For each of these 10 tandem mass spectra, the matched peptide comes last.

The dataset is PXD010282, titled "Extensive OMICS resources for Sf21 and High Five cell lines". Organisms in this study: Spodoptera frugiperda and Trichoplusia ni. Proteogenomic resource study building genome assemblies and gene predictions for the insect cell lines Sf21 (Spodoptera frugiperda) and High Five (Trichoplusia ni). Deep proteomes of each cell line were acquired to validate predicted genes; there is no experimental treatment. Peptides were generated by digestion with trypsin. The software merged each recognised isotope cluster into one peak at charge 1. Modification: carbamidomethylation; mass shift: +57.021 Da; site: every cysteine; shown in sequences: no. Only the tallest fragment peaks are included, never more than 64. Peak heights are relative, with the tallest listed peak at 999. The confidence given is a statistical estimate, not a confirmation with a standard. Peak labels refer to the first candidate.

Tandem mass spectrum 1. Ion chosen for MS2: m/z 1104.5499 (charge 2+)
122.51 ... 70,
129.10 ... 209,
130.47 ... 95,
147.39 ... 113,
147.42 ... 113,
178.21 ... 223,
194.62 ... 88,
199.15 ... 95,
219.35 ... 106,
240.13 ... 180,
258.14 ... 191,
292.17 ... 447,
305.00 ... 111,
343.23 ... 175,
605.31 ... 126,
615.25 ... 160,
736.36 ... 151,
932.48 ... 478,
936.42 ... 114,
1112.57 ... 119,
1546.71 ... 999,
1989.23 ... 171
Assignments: y(5) 605.31 | y(6) +M 736.36 | y(8) +PV 932.48 | y(13) 1546.71 | b(3) +LSG 258.14 | y(1)-H2O 129.10 | b(3)-H2O 240.13 | internal YK 292.17 | internal PIECD 615.25
Likeliest peptide: LSGIYKPIECDPVMSIEEK
Confidence in the match: good
Error: -0.1 ppm
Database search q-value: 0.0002
Source protein: 5'-nucleotidase (LOC113508579, A0A7E5X2R7)
Species: Trichoplusia ni

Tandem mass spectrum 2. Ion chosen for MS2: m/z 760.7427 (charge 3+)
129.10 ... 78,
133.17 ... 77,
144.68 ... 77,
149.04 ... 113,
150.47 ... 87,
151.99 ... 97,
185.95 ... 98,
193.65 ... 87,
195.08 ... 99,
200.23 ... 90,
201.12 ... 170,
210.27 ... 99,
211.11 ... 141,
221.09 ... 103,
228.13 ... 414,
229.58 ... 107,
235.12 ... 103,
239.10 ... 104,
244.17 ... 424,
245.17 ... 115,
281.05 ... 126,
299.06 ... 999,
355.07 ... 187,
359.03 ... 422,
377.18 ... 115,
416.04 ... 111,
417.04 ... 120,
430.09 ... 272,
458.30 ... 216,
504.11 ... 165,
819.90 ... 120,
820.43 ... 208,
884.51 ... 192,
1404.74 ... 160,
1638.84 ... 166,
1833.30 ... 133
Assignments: y(4) 458.30 | y(8) 884.51 | y(12) 1404.74 | y(14) +PH 1638.84 | b(2) +VQ 228.13 | y(1)-H2O 129.10 | b(2)-NH3 211.11
Likeliest peptide: VQTTIVPHLDYEPESLPTIK
Confidence in the match: good
Error: +0.6 ppm
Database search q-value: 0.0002
Source protein: Glyoxylate reductase/hydroxypyruvate reductase (LOC113497316, A0A7E5VWY3)
Species: Trichoplusia ni

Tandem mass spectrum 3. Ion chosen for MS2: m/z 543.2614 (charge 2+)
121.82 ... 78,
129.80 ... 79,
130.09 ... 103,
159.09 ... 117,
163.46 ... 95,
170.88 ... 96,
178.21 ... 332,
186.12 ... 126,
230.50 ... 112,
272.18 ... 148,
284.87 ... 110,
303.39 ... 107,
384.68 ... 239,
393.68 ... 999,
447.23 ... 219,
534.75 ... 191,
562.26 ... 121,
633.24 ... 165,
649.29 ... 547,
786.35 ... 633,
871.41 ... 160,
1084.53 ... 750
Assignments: y(4) 447.23 | y(5) +D 562.26 | y(6) +S 649.29 | y(7) +H 786.35 | y(7)^2 393.68 | y(7)-H2O^2 384.68 | a(2) 272.18 | parent-NH3^2 534.75 | imm(W) 159.09
Likeliest peptide: WLHSDGTNR
Confidence in the match: firm
Error: +3.0 ppm
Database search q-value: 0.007

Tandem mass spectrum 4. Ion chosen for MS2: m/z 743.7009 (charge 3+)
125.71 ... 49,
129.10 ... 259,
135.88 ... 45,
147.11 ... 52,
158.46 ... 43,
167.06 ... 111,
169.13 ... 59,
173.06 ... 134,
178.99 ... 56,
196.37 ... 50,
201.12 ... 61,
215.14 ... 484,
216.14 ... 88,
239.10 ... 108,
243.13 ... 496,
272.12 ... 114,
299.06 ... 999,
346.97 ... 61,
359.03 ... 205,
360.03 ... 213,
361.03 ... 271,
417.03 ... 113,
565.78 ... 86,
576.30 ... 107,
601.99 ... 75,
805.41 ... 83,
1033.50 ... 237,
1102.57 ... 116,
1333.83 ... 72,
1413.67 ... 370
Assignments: y(1) +K 147.11 | y(5) 576.30 | y(7) +TQ 805.41 | y(9) +PM 1033.50 | y(10)^2 +P 565.78 | y(13) +PEG 1413.67 | b(2) +LE 243.13 | y(1)-H2O 129.10 | a(2) 215.14
Likeliest peptide: LELMNSKPEGPPMTQAQTEK
Confidence in the match: good
Error: -0.4 ppm
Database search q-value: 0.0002
Source protein: Luc7-like protein 3 (LOC113491856, A0A7E5V962)
Species: Trichoplusia ni

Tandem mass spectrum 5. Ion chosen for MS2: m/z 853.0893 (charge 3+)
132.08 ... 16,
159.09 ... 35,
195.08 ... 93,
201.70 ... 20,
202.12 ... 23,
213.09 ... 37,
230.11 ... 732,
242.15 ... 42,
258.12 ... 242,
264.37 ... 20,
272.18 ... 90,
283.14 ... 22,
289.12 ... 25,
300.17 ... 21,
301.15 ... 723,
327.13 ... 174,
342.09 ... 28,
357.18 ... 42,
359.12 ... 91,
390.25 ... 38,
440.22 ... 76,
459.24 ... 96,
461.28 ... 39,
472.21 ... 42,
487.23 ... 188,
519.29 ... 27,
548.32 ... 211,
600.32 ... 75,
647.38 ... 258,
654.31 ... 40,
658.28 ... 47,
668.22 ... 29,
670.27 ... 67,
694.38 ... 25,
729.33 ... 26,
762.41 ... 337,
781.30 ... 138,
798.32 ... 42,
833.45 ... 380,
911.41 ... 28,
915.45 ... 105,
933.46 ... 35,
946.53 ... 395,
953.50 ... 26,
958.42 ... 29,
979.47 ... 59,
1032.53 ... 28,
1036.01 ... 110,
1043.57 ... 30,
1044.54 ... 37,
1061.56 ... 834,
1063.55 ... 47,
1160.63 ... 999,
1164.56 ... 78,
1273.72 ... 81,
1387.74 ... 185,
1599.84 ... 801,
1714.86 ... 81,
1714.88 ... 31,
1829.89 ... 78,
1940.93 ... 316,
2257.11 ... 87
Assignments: y(3) +SRK 390.25 | y(4) +A 461.28 | y(5) +S 548.32 | y(6) +V 647.38 | y(7) +D 762.41 | y(8) +A 833.45 | y(9) +L 946.53 | y(10) +D 1061.56 | y(11) +V 1160.63 | y(12) +I 1273.72 | y(13) +N 1387.74 | y(13)^2 694.38 | y(15) +PD 1599.84 | y(16) +D 1714.86 | y(17) +D 1829.89 | y(17)^2 915.45 | y(18)^2 +Q 979.47 | y(19)^2 +I 1036.01 | y(20) +W 2257.11 | y(21)^2 +A 1164.56 | b(2) +TQ 230.11 | b(3) +A 301.15 | b(4) +W 487.23 | b(5) +I 600.32 | b(8) +QDD 958.42 | y(10)-NH3 1044.54 | y(18)-NH3 1940.93 | b(2)-NH3 213.09 | b(3)-H2O 283.14 | a(2) 202.12 | a(4) 459.24 | internal IQ 242.15 | internal AW 258.12 | internal WI-CO 272.18 | internal WI 300.17 | internal PDN 327.13 | internal IQD 357.18 | internal QDD 359.12 | internal PDNI 440.22 | internal IQDD 472.21 | internal PDNIVD 654.31 | imm(W) 159.09
Likeliest peptide: TQAWIQDDPDNIVDLADVSASRK
Confidence in the match: firm
Error: +0.2 ppm
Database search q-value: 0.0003
Source protein: RRP12-like protein (LOC113502798, A0A7E5WHR7)
Species: Trichoplusia ni

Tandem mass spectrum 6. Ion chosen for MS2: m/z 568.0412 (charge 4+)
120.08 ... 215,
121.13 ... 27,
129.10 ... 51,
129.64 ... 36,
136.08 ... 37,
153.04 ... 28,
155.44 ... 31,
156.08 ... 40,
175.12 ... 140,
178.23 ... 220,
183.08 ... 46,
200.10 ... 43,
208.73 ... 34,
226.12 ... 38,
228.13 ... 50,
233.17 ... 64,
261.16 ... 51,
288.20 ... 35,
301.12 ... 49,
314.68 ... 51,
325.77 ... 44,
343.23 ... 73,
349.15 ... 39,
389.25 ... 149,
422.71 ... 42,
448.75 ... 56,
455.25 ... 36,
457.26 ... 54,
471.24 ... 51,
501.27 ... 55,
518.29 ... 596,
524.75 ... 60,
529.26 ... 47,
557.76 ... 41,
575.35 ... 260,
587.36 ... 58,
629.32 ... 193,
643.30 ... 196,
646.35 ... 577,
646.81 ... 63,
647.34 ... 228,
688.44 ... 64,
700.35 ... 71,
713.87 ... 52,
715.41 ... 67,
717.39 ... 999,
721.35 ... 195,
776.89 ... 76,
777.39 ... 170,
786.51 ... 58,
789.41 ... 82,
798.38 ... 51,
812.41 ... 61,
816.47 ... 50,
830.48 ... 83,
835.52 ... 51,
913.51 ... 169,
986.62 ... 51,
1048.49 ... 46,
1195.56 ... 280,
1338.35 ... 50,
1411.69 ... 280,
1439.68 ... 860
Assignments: y(1) +R 175.12 | y(2) +L 288.20 | y(3) +T 389.25 | y(4) +E 518.29 | y(5) +Q 646.35 | y(6) +A 717.39 | y(7) +I 830.48 | b(2) +FL 261.16 | b(4) +MH 529.26 | b(5) +N 643.30 | b(10) 1195.56 | b(11)^2 +P 646.81 | b(12) +F 1439.68 | b(13)^2 +I 776.89 | b(14)^2 +A 812.41 | y(4)-NH3 501.27 | y(5)-NH3 629.32 | y(5)-H2O^2 314.68 | a(2) 233.17 | a(12) 1411.69 | internal AQ 200.10 | imm(F) 120.08
Likeliest peptide: FLMHNPDKDPPFIAQETLR
Confidence in the match: firm
Error: -0.2 ppm
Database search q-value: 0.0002
Source protein: Polymerase delta-interacting protein 2 isoform X1 (LOC113503042, A0A7E5WJX5)
Species: Trichoplusia ni

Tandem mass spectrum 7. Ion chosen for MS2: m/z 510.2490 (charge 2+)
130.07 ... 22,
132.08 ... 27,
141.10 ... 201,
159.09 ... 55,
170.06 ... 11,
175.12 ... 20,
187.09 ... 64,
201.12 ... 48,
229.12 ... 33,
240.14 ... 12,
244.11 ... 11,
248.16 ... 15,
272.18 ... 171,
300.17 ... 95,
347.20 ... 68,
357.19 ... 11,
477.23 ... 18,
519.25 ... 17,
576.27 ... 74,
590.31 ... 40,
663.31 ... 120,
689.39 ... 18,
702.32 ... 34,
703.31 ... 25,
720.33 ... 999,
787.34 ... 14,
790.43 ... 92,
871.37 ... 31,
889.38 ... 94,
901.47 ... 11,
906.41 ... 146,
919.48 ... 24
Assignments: y(1) +R 175.12 | y(3) +TA 347.20 | y(5) +GD 519.25 | y(6) +G 576.27 | y(7) +S 663.31 | y(8) +G 720.33 | y(9) +W 906.41 | b(2) +LW 300.17 | b(3) +G 357.19 | y(8)-H2O 702.32 | y(8)-NH3 703.31 | y(9)-NH3 889.38 | a(2) 272.18 | internal WG 244.11 | imm(W) 159.09
Likeliest peptide: LWGSGGDTAR
Confidence in the match: firm
Error: +0.2 ppm
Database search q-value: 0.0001
Source protein: ADP-ribosylation factor GTPase-activating protein 3 (LOC113500324, A0A7E5W8B3)
Species: Trichoplusia ni

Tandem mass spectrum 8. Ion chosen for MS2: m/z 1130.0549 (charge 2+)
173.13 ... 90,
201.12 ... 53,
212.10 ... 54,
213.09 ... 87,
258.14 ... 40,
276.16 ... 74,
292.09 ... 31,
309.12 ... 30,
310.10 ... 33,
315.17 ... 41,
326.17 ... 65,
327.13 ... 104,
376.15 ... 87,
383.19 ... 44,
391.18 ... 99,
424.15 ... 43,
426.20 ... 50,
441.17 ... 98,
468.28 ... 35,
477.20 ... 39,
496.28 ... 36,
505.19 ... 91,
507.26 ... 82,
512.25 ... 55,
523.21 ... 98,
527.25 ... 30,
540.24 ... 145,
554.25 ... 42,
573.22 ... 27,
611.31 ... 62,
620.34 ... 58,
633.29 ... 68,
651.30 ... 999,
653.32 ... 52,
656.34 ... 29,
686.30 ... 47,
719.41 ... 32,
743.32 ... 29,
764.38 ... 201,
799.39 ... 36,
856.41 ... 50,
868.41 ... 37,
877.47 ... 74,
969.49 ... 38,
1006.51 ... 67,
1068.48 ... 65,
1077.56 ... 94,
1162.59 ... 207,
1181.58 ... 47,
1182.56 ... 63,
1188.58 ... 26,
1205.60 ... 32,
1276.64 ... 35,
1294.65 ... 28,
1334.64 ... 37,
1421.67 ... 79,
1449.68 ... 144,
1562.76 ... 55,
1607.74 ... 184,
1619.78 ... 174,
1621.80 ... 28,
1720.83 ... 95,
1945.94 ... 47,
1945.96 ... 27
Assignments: y(2) +EK 276.16 | y(3) +D 391.18 | y(4) +Y 554.25 | y(5) +P 651.30 | y(6) +L 764.38 | y(7) +L 877.47 | y(8) +E 1006.51 | y(9) +A 1077.56 | y(10) +Q 1205.60 | y(11) +E 1334.64 | y(12) +D 1449.68 | y(13) +I 1562.76 | y(14) +G 1619.78 | b(2) +SL 201.12 | b(3) +N 315.17 | b(5) +PD 527.25 | b(11) 1182.56 | y(2)-H2O 258.14 | y(5)-H2O 633.29 | y(10)-NH3 1188.58 | a(2) 173.13 | internal NP 212.10 | internal PD 213.09 | internal PDL 326.17 | internal NPD 327.13 | internal PYD 376.15 | internal PDLGI 496.28 | internal PYDE 505.19 | internal PDLGID 611.31
Likeliest peptide: SLNPDLGIDEQAELLPYDEK
Confidence in the match: firm
Error: -0.1 ppm
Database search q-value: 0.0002
Source protein: receptor protein-tyrosine kinase (LOC113508407, A0A7E5X470)
Species: Trichoplusia ni

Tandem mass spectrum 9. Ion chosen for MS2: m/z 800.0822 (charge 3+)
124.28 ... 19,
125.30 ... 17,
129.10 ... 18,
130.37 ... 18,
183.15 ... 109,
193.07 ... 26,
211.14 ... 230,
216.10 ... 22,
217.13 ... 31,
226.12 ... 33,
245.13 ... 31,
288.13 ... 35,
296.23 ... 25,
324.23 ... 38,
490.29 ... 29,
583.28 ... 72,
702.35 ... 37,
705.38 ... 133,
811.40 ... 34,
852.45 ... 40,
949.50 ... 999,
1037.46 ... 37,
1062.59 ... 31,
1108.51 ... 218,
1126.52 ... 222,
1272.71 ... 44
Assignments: y(4) 490.29 | y(7) +SGA 705.38 | y(8) +F 852.45 | y(9) +P 949.50 | y(10) +I 1062.59 | y(12) +PL 1272.71 | b(10) 1126.52 | y(1)-H2O 129.10 | b(9)-H2O 1037.46 | b(10)-H2O 1108.51 | a(2) 288.13 | internal PL-CO 183.15 | internal PL 211.14 | internal SGA 216.10 | internal PF-CO 217.13 | internal PGA 226.12 | internal PF 245.13 | internal PLI 324.23
Likeliest peptide: EWIDKNDPGAPLIPFSGALETK
Confidence in the match: good
Error: +1.3 ppm
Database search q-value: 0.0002

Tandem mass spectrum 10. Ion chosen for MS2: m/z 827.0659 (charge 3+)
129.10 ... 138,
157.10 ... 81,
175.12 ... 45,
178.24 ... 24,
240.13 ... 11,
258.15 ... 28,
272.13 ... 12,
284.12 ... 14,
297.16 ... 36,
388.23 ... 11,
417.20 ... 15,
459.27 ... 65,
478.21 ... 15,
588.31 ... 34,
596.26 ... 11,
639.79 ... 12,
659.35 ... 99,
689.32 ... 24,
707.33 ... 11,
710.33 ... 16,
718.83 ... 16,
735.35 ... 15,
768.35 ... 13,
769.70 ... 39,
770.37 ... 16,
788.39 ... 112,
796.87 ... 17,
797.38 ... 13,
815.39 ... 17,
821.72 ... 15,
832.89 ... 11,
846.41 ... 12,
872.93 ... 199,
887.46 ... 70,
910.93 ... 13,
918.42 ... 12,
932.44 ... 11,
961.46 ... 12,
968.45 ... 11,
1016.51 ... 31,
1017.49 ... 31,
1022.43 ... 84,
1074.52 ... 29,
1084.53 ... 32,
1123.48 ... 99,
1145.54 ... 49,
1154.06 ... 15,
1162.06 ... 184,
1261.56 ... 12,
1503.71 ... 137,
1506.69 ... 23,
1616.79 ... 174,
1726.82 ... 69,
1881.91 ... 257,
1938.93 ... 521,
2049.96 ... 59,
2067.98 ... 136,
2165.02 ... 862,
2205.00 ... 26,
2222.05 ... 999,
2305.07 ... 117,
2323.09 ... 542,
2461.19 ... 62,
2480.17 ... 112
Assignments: y(1) +R 175.12 | y(3) +VN 388.23 | y(4) +A 459.27 | y(5) +E 588.31 | y(6) +A 659.35 | y(7) +E 788.39 | y(8) +V 887.46 | y(9) +E 1016.51 | y(10) +E 1145.54 | y(13) +SRD 1503.71 | y(14) +L 1616.79 | y(15)^2 +Q 872.93 | y(16) +H 1881.91 | y(17) +G 1938.93 | y(18) +E 2067.98 | y(19) +P 2165.02 | y(20) +G 2222.05 | y(21) +T 2323.09 | y(21)^2 1162.06 | b(2) +GV 157.10 | b(3) +T 258.15 | b(8) 735.35 | b(15)^2 796.87 | b(16)^2 +V 846.41 | b(17)^2 +E 910.93 | b(22) 2305.07 | y(2)-NH3 272.13 | y(7)-H2O 770.37 | y(15)-H2O 1726.82 | y(16)-H2O^2 932.44 | y(17)-NH3^2 961.46 | y(18)-H2O 2049.96 | y(20)-NH3 2205.00 | b(3)-H2O 240.13 | b(4)-H2O 297.16 | a(2) 129.10 | internal GPE 284.12
Likeliest peptide: GVTGPEGHQLSRDEEVEAEAVNR
Confidence in the match: firm
Error: +1.0 ppm
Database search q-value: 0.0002